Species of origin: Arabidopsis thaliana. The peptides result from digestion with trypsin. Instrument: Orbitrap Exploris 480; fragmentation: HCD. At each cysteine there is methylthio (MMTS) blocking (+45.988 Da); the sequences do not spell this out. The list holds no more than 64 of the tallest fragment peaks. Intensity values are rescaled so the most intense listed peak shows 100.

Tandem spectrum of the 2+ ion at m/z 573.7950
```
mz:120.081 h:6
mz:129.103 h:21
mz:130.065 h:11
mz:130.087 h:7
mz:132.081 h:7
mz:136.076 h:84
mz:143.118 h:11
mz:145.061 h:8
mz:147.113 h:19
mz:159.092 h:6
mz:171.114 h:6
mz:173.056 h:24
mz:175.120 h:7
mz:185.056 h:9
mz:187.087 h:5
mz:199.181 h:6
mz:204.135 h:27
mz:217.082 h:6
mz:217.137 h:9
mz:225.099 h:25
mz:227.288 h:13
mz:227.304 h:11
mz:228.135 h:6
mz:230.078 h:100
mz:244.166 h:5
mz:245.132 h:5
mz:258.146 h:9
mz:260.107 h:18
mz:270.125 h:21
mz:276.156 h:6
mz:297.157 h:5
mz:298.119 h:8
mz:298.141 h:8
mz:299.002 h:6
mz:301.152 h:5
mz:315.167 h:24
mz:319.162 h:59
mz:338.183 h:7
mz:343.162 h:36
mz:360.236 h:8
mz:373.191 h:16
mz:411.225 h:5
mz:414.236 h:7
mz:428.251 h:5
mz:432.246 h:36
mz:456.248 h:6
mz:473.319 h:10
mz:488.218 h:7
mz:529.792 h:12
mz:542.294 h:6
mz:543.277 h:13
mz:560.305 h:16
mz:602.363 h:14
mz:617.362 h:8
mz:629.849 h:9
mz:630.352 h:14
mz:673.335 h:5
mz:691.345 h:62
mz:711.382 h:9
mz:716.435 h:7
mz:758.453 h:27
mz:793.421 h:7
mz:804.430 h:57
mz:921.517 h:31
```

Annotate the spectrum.
y1 147.113, y2 204.135, y3 319.162, y4 432.246, y5 560.305, y6 691.345, y7 804.430, b2 173.056, b3 230.078, b4 343.162, b5 456.248, y1-H2O 129.103, y1-NH3 130.087, y3-H2O 301.152, y4-H2O 414.236, y5-H2O 542.294, y5-NH3 543.277, y6-H2O 673.335, a2 145.061, a4 315.167, a5 428.251, GL-CO internal 143.118, GL internal 171.114, LM-CO internal 217.137, GGL internal 228.135, LM internal 245.132, MQ internal 260.107, LMQ internal 373.191, MQLD internal 488.218

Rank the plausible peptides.
DGGLLMQLDGK
Assignment confidence: 0.99